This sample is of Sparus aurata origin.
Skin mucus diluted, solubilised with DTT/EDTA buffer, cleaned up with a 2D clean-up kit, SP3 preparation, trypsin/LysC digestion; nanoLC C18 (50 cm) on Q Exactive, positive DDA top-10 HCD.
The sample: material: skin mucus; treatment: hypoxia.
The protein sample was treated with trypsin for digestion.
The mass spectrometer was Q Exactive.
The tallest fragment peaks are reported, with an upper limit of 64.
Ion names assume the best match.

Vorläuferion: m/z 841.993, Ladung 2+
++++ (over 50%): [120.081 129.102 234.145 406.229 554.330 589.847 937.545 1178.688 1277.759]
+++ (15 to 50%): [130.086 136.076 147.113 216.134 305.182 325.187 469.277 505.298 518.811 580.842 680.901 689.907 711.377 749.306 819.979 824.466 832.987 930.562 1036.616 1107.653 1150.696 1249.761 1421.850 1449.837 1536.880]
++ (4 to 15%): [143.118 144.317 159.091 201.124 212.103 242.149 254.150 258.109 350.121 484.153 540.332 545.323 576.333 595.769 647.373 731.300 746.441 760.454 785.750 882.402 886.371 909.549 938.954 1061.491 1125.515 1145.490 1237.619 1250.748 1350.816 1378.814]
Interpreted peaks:
147.113 y1 +K
234.145 y2 +S
305.182 y3 +A
406.229 y4 +T
505.298 y5 +V
576.333 y6 +A
647.373 y7 +A
746.441 y8 +V
711.377 b7
824.466 b8 +L
937.545 b9 +I
469.277 b9^2
1036.616 b10 +V
518.811 b10^2
1107.653 b11 +A
554.330 b11^2
1178.688 b12 +A
589.847 b12^2
1277.759 b13 +V
1378.814 b14 +T
689.907 b14^2
1449.837 b15 +A
1536.880 b16 +S
129.102 y1-H2O
130.086 y1-NH3
216.134 y2-H2O
545.323 b11-H2O^2
580.842 b12-H2O^2
680.901 b14-H2O^2
909.549 a9
1150.696 a12
1249.761 a13
1350.816 a14
1421.850 a15
832.987 prec-H2O^2
201.124 VT internal
212.103 GPG internal
242.149 VAA internal
325.187 GPGL internal
Best hit: TGPGLRELIVAAVTASK - confident
Mods: none; Formula: C74H131N21O23; Theoretical neutral mass: 1681.9727 Da; Intensity explained: 79%; Protein match: Histone H1 (A0A671VCQ7); Species: Sparus aurata; Measured neutral mass: 1681.971 Da; Residues the ladder does not order: T1-E7